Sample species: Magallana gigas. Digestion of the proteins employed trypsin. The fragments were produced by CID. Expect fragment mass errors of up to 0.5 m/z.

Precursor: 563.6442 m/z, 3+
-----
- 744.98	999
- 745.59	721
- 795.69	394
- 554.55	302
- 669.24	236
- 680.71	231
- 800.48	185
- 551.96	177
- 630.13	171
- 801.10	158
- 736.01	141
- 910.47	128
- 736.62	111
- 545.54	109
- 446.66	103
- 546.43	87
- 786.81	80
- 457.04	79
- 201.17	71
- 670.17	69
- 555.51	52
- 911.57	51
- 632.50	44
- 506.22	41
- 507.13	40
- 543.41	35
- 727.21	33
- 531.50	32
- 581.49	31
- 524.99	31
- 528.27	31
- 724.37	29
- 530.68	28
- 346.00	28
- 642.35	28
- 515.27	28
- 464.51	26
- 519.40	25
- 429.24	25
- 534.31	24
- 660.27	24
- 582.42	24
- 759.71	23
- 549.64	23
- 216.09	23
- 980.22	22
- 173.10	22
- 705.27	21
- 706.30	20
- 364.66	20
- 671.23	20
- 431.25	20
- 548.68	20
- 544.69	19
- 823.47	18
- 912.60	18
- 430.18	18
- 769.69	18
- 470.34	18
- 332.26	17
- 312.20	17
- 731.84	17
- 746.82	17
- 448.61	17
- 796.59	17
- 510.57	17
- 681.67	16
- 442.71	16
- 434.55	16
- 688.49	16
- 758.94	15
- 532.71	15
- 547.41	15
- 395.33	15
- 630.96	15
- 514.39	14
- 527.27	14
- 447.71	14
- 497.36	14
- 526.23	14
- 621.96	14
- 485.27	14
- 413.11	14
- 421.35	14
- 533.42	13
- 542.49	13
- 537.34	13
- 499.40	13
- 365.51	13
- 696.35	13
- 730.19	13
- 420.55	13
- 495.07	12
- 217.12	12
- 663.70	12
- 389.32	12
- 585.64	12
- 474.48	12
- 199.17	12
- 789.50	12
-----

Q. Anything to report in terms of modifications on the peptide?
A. Modifications to report: none.

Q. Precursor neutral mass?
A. The expression (m/z − 1.00728) × 3 evaluates to 1687.911 Da.

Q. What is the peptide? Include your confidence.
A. VTETPVTATFGGVPGKK (confidence 0.99)

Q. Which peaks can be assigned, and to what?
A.
m/z 429.24: y(4)+
m/z 642.35: y(7)+
m/z 630.13: y(13)++
m/z 680.71: y(14)++
m/z 744.98: y(15)++
m/z 795.69: y(16)++
m/z 201.17: b(2)+
m/z 736.01: y(15)-H2O++
m/z 173.10: a(2)+
m/z 786.81: y(16)-H2O++ or y(16)-NH3++

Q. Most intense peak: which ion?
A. m/z 744.98 = y(15)++; the last 15 residues (ETPVTATFGGVPGKK), charge 2+.